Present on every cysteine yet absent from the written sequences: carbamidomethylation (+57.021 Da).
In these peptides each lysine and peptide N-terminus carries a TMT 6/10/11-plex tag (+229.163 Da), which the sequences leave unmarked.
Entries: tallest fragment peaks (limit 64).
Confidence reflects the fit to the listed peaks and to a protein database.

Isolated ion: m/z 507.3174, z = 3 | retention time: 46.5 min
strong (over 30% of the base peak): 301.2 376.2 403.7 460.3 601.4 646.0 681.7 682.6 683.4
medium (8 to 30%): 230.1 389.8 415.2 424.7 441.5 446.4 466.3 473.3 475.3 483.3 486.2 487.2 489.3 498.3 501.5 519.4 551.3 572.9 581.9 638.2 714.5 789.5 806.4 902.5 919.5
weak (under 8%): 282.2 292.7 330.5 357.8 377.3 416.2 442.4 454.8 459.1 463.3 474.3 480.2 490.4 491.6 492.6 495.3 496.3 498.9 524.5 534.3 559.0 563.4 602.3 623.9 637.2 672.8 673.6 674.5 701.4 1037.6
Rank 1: PRPPELPQK
Chance of being right: 98%
Modifications: only the fixed ones | Formula: C64[13C]8H120N16[15N]2O17 | Error: +1.0 ppm | Bond coverage: 4 of 8 | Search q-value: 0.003 | Protein match: WD repeat domain-containing protein 83 (WDR83, Q9BRX9) | Taxon: Homo sapiens | Precursor neutral mass: 1518.930 Da
Explained peaks: 376.2 (y1), 601.4 (y3), 301.2 (y3++), 714.5 (y4), 357.8 (y4++), 1037.6 (y7), 519.4 (y7++), 483.3 (b2), 806.4 (b5), 403.7 (b5++), 919.5 (b6), 460.3 (b6++), 572.9 (b8++), 486.2 (y2-H2O), 487.2 (y2-NH3), 466.3 (b2-NH3), 563.4 (b3-NH3), 789.5 (b5-NH3), 902.5 (b6-NH3), 501.5 (prec-H2O+++), 377.3 (y1 13C), 602.3 (y3 13C)

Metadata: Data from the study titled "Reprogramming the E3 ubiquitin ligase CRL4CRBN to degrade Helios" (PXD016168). The sample analysed here came from Homo sapiens. Sample details: run type: fraction series; strain: Jurkat; material: cells; health: T-cell acute lymphoblastic leukemia cell line; time: 4 hours; tmt channels: vehicle (DMSO) x3, ALV1 1 µM, ALV2 1 µM; fraction: 2. Enzyme: trypsin. Run on Orbitrap Fusion Lumos, fragmented with CID. Fragment masses are of low resolution, good to about 0.5 m/z.